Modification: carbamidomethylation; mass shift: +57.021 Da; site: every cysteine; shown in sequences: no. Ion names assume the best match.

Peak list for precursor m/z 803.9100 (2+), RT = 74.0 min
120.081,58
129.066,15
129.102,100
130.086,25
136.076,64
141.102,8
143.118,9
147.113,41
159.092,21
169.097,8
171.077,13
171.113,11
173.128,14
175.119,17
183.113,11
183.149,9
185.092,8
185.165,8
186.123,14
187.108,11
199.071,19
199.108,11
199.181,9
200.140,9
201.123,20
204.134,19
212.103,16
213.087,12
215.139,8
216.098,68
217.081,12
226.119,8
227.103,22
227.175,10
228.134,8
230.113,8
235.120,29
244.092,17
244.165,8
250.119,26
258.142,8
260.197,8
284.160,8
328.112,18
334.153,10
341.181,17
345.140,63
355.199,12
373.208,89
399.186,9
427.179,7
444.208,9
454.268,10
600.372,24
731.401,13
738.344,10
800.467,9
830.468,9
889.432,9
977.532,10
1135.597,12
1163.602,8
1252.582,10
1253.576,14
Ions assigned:
y1 147.11
y3 373.21
y8 830.47
y9 977.53
y10 1163.60
b2 216.10
b3 345.14
b4 444.21
y1-H2O 129.10
y1-NH3 130.09
y2-H2O 258.14
y3-H2O 355.20
b2-NH3 199.07
b3-NH3 328.11
b4-NH3 427.18
internal SI-CO 173.13
internal SI-H2O 183.11
internal PE-CO 199.11
internal SI 201.12
internal PE 227.10
internal NE 244.09
internal WF 334.15
immonium F 120.08
immonium W 159.09
Best candidate: TNEVWFVGTSIPEK (high)
Calculated monoisotopic mass: 1605.8039 Da
Mass error: +1.0 ppm
Protein: Methyl-accepting chemotaxis protein (TDE_0640, Q73Q04)
Protein positions: 311-324
Species: Treponema denticola

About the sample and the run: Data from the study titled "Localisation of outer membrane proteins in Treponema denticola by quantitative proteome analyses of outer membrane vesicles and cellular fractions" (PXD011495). The material is from Treponema denticola ATCC 35405. Recorded for this sample: strain: ATCC 35405. The digesting enzyme was trypsin. Note that the instrument was Q Exactive.